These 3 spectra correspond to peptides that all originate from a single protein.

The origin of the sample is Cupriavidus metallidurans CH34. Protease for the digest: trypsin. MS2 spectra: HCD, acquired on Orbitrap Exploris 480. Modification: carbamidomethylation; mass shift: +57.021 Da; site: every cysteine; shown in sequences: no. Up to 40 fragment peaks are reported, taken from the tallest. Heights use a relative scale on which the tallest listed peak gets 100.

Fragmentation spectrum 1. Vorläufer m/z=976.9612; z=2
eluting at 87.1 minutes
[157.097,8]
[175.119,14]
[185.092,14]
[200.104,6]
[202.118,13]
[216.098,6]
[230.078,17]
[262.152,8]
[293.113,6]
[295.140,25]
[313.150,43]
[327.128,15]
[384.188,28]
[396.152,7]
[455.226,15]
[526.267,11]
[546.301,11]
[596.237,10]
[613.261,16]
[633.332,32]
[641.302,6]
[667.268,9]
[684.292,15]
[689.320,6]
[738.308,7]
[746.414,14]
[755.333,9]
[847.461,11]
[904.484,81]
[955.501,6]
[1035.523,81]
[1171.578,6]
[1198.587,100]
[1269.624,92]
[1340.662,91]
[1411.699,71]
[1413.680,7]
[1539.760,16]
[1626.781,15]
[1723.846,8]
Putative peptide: NDPSQAAAYMGTISGNLSR [99%]
Fragment annotation:
[157.097,8] <internal-PS-CO>
[175.119,14] <y1>
[185.092,14] <internal-PS>
[200.104,6] <internal-QA>
[202.118,13] <?>
[216.098,6] <internal-SQ>
[230.078,17] <b2>
[262.152,8] <y2>
[293.113,6] <?>
[295.140,25] <internal-PSQ-H2O>
[313.150,43] <internal-PSQ>
[327.128,15] <b3>
[384.188,28] <internal-PSQA>
[396.152,7] <b4-H2O>
[455.226,15] <internal-PSQAA>
[526.267,11] <?>
[546.301,11] <y5>
[596.237,10] <b6-NH3>
[613.261,16] <b6>
[633.332,32] <y6>
[641.302,6] <?>
[667.268,9] <b7-NH3>
[684.292,15] <b7>
[689.320,6] <?>
[738.308,7] <b8-NH3>
[746.414,14] <y7>
[755.333,9] <b8>
[847.461,11] <y8>
[904.484,81] <y9>
[955.501,6] <?>
[1035.523,81] <y10>
[1171.578,6] <?>
[1198.587,100] <y11>
[1269.624,92] <y12>
[1340.662,91] <y13>
[1411.699,71] <y14>
[1413.680,7] <?>
[1539.760,16] <y15>
[1626.781,15] <y16>
[1723.846,8] <y17>

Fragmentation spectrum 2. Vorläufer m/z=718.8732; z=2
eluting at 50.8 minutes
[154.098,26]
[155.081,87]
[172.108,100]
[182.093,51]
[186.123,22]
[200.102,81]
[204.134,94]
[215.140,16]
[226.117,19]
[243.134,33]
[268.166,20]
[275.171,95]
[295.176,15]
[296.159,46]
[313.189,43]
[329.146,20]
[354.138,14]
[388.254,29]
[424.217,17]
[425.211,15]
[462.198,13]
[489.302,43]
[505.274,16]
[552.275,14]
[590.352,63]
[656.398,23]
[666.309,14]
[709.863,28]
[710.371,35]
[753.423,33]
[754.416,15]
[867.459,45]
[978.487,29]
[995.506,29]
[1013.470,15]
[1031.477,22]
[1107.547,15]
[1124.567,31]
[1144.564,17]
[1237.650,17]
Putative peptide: QALEQNYTTLAGK [99%]
Fragment annotation:
[154.098,26] <?>
[155.081,87] <?>
[172.108,100] <a2>
[182.093,51] <b2-H2O>
[186.123,22] <y2-H2O>
[200.102,81] <b2>
[204.134,94] <y2>
[215.140,16] <internal-TL>
[226.117,19] <?>
[243.134,33] <internal-LE>
[268.166,20] <?>
[275.171,95] <y3>
[295.176,15] <b3-H2O>
[296.159,46] <b3-NH3>
[313.189,43] <b3>
[329.146,20] <?>
[354.138,14] <?>
[388.254,29] <y4>
[424.217,17] <b4-H2O>
[425.211,15] <b4-NH3>
[462.198,13] <?>
[489.302,43] <y5>
[505.274,16] <?>
[552.275,14] <b5-H2O>
[590.352,63] <y6>
[656.398,23] <?>
[666.309,14] <b6-H2O>
[709.863,28] <parent-H2O++>
[710.371,35] <parent-NH3++>
[753.423,33] <y7>
[754.416,15] <?>
[867.459,45] <y8>
[978.487,29] <y9-NH3>
[995.506,29] <y9>
[1013.470,15] <?>
[1031.477,22] <b9-H2O>
[1107.547,15] <y10-NH3>
[1124.567,31] <y10>
[1144.564,17] <b10-H2O>
[1237.650,17] <y11>

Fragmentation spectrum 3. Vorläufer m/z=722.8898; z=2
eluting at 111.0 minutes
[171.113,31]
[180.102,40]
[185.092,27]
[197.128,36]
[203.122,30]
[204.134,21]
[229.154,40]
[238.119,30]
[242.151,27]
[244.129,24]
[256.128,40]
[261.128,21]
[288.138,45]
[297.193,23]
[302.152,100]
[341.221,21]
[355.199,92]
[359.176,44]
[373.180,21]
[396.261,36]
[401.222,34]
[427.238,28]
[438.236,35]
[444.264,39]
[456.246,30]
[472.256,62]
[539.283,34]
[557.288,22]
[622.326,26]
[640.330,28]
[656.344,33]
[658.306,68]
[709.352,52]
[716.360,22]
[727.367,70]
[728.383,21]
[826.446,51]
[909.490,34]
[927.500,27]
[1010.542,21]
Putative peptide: LGMVAPSAVTTTSLP [99%]
Fragment annotation:
[171.113,31] <b2>
[180.102,40] <?>
[185.092,27] <?>
[197.128,36] <?>
[203.122,30] <?>
[204.134,21] <?>
[229.154,40] <y2>
[238.119,30] <internal-APS-H2O>
[242.151,27] <?>
[244.129,24] <?>
[256.128,40] <internal-APS>
[261.128,21] <?>
[288.138,45] <internal-GMV>
[297.193,23] <?>
[302.152,100] <b3>
[341.221,21] <?>
[355.199,92] <internal-VAPS>
[359.176,44] <internal-GMVA>
[373.180,21] <?>
[396.261,36] <?>
[401.222,34] <b4>
[427.238,28] <?>
[438.236,35] <?>
[444.264,39] <a5>
[456.246,30] <internal-PSAVT>
[472.256,62] <b5>
[539.283,34] <?>
[557.288,22] <internal-PSAVTT>
[622.326,26] <?>
[640.330,28] <?>
[656.344,33] <b7>
[658.306,68] <?>
[709.352,52] <?>
[716.360,22] <?>
[727.367,70] <b8>
[728.383,21] <?>
[826.446,51] <b9>
[909.490,34] <b10-H2O>
[927.500,27] <b10>
[1010.542,21] <b11-H2O>

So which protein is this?
Soluble lytic murein transglycosylase (Rmet_0176, Q1LS14).

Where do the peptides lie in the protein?
QALEQNYTTLAGK (218-230), NDPSQAAAYMGTISGNLSR (254-272), LGMVAPSAVTTTSLP (641-655).

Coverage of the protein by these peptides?
47 of the 655 residues, or 7%.